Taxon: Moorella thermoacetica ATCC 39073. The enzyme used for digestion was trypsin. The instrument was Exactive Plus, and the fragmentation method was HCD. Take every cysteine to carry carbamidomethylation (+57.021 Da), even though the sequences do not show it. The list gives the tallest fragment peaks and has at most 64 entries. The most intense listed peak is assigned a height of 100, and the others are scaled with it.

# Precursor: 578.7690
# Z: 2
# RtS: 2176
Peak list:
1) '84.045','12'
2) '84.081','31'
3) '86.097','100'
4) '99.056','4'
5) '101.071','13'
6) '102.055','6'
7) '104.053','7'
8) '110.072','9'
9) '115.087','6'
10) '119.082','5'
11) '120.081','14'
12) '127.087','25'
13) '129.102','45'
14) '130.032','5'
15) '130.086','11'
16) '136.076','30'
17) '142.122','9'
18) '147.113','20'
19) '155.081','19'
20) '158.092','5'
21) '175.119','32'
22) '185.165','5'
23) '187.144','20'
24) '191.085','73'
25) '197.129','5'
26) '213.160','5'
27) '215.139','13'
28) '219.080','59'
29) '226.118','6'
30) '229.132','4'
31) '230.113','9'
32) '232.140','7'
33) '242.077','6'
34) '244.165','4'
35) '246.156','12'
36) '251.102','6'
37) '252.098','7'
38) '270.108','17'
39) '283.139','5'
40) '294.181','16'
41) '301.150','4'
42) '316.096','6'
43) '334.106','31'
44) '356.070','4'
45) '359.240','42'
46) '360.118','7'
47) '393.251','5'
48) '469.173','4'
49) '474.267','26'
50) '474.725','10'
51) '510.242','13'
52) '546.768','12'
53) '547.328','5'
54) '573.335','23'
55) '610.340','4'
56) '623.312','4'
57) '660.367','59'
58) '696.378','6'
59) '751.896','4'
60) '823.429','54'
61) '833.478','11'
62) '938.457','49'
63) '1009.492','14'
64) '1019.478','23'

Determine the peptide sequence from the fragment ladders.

Precursor (2+) at m/z 578.7690: neutral mass 1155.523 Da.

y series (read from the C-terminus; start 19.018, water plus a proton):
y1 175.119: +156.101 = R
y2 246.156: +71.037 = A
y3 359.240: +113.084 = L/I
y4 474.267: +115.027 = D
y5 573.335: +99.068 = V
y6 660.367: +87.032 = S
y7 823.429: +163.062 = Y
y8 938.457: +115.028 = D
y9 1009.492: +71.035 = A
How far from the last y ion to MH+? 147.04 = M(+15.99)

b series, N-terminal residue first, counted from a proton (1.007):
b2 219.080: +218.073 = a gap consistent with A + M(+15.99), or M + S
b3 334.106: +115.026 = D

Answer: the peptide is M[Oxidation]ADYSVDIAR, with calculated mass 1155.523 Da. The ladders do not distinguish L from I.

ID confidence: confident
Identified fragments:
* 175.119 = y1
* 246.156 = y2
* 359.240 = y3
* 474.267 = y4
* 573.335 = y5
* 660.367 = y6
* 823.429 = y7
* 938.457 = y8
* 1009.492 = y9
* 219.080 = b2
* 334.106 = b3
* 158.092 = y1-NH3
* 229.132 = y2-NH3
* 155.081 = b2-CH4SO
* 270.108 = b3-CH4SO
* 316.096 = b3-H2O
* 191.085 = a2
* 546.768 = p-CH4SO(2+)
* 251.102 = internal-YS
* 86.097 = immonium L/I
* 104.053 = immonium M
* 136.076 = immonium Y